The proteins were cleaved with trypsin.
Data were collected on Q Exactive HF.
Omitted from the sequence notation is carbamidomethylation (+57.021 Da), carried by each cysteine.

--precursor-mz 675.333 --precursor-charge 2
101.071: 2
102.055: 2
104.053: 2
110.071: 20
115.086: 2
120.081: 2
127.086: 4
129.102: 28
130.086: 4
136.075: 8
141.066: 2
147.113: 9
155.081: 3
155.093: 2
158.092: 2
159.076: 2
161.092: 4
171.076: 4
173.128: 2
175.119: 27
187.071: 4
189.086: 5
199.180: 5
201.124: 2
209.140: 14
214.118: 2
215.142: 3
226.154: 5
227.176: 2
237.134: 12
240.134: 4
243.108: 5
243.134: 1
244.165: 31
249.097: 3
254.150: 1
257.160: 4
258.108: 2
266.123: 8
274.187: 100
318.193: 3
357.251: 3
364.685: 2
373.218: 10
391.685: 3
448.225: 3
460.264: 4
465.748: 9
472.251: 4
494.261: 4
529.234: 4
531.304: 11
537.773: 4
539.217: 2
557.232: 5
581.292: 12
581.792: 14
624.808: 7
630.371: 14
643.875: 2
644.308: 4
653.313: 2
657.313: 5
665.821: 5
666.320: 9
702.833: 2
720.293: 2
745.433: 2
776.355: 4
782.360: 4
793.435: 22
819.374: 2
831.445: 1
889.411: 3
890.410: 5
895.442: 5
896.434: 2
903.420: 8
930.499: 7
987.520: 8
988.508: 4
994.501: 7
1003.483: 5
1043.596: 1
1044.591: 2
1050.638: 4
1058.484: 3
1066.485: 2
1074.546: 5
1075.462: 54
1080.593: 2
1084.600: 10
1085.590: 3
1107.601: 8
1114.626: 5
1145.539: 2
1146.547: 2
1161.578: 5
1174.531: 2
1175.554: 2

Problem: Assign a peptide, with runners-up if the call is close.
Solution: TSSSGHYVAWVR
Confidence in the match: very strong

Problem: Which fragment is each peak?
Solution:
  175.12 y1
  274.19 y2
  460.26 y3
  531.30 y4
  630.37 y5
  793.44 y6
  930.50 y7
  465.75 y7²⁺
  987.52 y8
  494.26 y8²⁺
  1074.55 y9
  537.77 y9²⁺
  1161.58 y10
  581.29 y10²⁺
  624.81 y11²⁺
  189.09 b2
  557.23 b6
  720.29 b7
  1175.55 b11
  158.09 y1-NH3
  257.16 y2-NH3
  171.08 b2-H2O
  258.11 b3-H2O
  539.22 b6-H2O
  161.09 a2
  529.23 a6
  666.32 p-H2O²⁺
  110.07 Imm-H
  136.08 Imm-Y
  581.79 y10²⁺ M+1
Likely also present: HVVQNGM(ox)IVIPK [z=2] - y1 147.11, b2 237.13, y2 244.17, y3 357.25, b7 782.36, b8 895.44, b10 1107.60, y10 1114.63